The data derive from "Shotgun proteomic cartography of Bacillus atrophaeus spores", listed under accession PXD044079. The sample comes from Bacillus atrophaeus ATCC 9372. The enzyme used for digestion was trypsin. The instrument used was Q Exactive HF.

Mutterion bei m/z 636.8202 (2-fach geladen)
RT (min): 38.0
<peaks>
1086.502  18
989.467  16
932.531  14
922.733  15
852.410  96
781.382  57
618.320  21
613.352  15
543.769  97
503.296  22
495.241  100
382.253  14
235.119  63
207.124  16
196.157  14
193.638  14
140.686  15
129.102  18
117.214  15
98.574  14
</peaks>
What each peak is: 495.241 y9++, 543.769 y10++, 852.410 y8, 235.119 internal PH, 781.382 y7, 503.296 y5, 618.320 y6, 989.467 y9, 207.124 internal PH-CO
Plausible peptides:
- VSPHAYDGALSR	0.99
Modified residues: none
Elemental formula: C55H85N17O18
Theoretical neutral mass: 1271.6258 Da
Precursor mass error: -0.0 ppm
Matched intensity: 75%
Cleavages seen: 6 of 11
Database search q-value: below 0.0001
Protein: Enolase superfamily enzyme (BATR1942_03120, A0ABM5LUH9)
Observed mass: 1271.626 Da